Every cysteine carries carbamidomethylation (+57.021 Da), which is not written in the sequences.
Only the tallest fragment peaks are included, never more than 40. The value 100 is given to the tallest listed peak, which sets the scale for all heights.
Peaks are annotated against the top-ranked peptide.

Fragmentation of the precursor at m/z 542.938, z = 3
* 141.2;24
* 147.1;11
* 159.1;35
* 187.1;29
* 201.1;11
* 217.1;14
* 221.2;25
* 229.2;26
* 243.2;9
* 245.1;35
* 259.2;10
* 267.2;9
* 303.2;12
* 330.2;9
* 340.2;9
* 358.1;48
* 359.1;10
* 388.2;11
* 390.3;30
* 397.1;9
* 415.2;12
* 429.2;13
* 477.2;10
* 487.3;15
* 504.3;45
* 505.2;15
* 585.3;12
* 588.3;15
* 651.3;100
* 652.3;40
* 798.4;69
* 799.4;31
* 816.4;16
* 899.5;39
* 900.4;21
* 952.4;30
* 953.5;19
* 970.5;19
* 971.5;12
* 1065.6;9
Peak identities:
y(1) +K: 147.1
y(3) +GV: 303.2
y(4) +S: 390.3
y(5) +N: 504.3
y(6) +F: 651.3
y(7) +F: 798.4
y(8) +T: 899.5
y(9) +A: 970.5
b(2) +GE: 187.1
b(4) +ID: 415.2
y(2)-NH3: 229.2
y(5)-NH3: 487.3
y(10)-H2O: 1065.6
b(4)-H2O: 397.1
a(2): 159.1
y(9)-NH3²⁺ or y(9)-H2O²⁺: 477.2
y(5) 13C: 505.2
y(6) 13C: 652.3
y(7) 13C: 799.4
y(8) 13C: 900.4
y(9) 13C: 971.5
Proposed peptide: GEIDELATFFNSGVK (confidence 99%)
Modified residues: none
Formula: C73H111N17O25
Calculated monoisotopic mass: 1625.7937 Da
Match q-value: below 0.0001
Neutral mass: 1625.792 Da
Residues whose order the peaks leave open: G1-E2, I3-D4, E5-L6, G13-V14

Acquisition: The biological source of the sample is Trichodesmium erythraeum IMS101. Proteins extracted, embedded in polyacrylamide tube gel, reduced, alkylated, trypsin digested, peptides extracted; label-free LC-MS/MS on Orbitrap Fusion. Recorded for this sample: strain: IMS101. Digestion enzyme: trypsin. The experiment used Orbitrap Fusion as its mass spectrometer. The fragment scans are low resolution (about ±0.5 m/z).